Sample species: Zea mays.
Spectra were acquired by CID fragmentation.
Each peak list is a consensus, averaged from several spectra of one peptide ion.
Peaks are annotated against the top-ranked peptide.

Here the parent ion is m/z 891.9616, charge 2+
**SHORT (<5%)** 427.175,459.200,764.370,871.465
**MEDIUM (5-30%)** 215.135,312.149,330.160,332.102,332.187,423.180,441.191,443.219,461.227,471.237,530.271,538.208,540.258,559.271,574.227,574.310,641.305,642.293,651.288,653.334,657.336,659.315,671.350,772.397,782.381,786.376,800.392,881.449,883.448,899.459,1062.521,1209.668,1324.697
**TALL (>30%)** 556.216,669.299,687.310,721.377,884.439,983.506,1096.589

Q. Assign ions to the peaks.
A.
a2: 215.14
b3-H2O: 312.15
b3: 330.16
internal-SED: 332.10
y3: 332.19
b4-H2O: 441.19
y4-H2O: 443.22
b4: 459.20
y4: 461.23
internal-EDLL: 471.24
b5-H2O: 556.22
b5: 574.23
y5: 574.31
a6: 659.32
b6-H2O: 669.30
b6: 687.31
y6: 721.38
a7: 772.40
b7-H2O: 782.38
b7: 800.39
a8: 871.47
b8-H2O: 881.45
y7: 884.44
b8: 899.46
y8: 983.51
b9: 1062.52
y9: 1096.59
y10: 1209.67
y11: 1324.70

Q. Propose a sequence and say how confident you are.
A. {"ELSEDLLVYFIEQGK": 0.99}